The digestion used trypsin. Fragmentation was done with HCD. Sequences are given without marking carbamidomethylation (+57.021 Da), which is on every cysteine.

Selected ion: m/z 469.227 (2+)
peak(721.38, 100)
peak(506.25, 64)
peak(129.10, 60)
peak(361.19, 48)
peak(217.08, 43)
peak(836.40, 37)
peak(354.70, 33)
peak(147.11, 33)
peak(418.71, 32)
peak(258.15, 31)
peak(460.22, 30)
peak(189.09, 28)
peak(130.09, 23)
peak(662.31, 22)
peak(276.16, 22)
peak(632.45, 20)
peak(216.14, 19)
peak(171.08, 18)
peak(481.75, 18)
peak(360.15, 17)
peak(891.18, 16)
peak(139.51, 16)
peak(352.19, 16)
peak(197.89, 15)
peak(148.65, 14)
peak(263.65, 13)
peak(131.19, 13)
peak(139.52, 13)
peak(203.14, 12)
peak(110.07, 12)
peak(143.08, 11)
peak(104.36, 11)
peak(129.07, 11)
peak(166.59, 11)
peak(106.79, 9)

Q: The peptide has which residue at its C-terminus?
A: Residue: lysine (K).

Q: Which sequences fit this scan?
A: TDSKTEEK
How sure: 98%

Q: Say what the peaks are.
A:
y6: 721.38
y4: 506.25
y1-H2O: 129.10
y6^2: 361.19
b2: 217.08
y7: 836.40
y1: 147.11
y7^2: 418.71
y2-H2O: 258.15
precursor-H2O^2: 460.22
a2: 189.09
y1-NH3: 130.09
b6: 662.31
y2: 276.16
int(SK): 216.14
y6-H2O^2: 352.19

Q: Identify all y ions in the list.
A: y1, y2, y4, y6 and y7.